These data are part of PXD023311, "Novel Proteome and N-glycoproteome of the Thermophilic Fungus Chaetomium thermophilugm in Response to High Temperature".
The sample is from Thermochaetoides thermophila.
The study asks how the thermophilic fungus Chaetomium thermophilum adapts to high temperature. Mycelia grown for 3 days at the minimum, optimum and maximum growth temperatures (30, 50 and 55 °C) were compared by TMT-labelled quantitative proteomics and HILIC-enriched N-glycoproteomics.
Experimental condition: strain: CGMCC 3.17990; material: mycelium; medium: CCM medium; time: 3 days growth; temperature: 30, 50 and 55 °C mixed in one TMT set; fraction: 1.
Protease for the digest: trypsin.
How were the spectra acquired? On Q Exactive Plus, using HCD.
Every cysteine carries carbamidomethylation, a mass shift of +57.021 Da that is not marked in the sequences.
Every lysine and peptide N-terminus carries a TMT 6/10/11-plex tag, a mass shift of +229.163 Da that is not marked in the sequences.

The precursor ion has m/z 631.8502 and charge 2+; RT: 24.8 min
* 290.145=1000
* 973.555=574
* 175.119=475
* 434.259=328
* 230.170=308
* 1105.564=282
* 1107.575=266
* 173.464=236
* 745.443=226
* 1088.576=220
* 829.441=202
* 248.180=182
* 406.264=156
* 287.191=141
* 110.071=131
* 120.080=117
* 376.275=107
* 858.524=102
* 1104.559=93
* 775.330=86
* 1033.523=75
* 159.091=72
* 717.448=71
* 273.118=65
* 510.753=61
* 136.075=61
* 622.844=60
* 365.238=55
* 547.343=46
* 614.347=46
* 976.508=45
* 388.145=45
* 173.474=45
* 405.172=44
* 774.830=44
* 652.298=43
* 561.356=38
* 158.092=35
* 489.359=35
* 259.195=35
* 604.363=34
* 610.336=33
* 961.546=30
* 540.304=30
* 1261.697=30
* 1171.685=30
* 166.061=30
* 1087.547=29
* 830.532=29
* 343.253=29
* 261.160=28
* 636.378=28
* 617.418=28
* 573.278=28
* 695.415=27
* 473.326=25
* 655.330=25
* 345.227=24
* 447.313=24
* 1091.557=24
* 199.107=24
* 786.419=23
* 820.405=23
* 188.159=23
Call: GFPTLIDDR (confidence 0.99)
Mods: only the fixed ones
Elemental formula: C54[13C]4H92N13[15N]O17
Theoretical neutral mass: 1261.6869 Da
Mass error: -0.9 ppm
Matched intensity: 64%
Bonds covered: 6 of 8
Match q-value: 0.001
Source protein: Terpene cyclase/mutase family member (CTHT_0027770, G0S783)
Residues: 502-510
Protein's organism: Chaetomium thermophilum
Peptide ends: one end was not made by the enzyme
Stretches of unproven order: P3-L5
Explained peaks: 120.08 immonium F; 158.09 y1-17; 175.12 y1; 199.11 int. PT; 230.17 whole tag; 259.20 a1; 273.12 y2-17; 287.19 b1; 290.15 y2; 388.15 y3-17; 405.17 y3; 406.26 a2; 434.26 b2; 540.30 int. PTLID; 614.35 b4-18; 622.84 parent-18(2+); 655.33 int. PTLIDD; 717.45 a5; 745.44 b5; 829.44 y7; 830.53 a6; 858.52 b6; 973.56 b7; 976.51 y8; 1088.58 b8